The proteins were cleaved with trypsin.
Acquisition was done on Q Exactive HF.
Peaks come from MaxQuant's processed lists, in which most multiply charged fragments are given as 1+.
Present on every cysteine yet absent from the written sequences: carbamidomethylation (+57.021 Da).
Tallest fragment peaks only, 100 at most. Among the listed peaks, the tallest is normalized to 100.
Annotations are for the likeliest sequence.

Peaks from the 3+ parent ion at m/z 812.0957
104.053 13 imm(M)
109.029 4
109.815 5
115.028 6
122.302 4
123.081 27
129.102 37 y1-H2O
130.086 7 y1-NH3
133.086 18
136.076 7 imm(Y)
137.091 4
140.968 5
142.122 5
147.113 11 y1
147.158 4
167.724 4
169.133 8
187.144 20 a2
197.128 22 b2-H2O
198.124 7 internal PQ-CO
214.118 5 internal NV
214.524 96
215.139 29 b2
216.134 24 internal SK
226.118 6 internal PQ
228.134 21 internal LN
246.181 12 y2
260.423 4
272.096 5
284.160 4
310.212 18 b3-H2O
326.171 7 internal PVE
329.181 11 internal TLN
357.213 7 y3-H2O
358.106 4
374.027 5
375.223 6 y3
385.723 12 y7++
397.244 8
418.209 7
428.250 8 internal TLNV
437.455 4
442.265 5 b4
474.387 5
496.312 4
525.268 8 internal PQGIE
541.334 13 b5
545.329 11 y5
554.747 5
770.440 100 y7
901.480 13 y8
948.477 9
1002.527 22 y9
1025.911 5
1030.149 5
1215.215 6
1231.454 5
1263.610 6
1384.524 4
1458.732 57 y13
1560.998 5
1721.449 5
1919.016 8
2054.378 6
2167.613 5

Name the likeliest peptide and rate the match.
LTLNVGYSKPVEMTMPQGIEVK
Match confidence: 0.99

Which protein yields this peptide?
Large ribosomal subunit protein uL6 (rplF, P73306), residues 103 to 124.

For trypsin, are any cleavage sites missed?
Missed cleavages: none.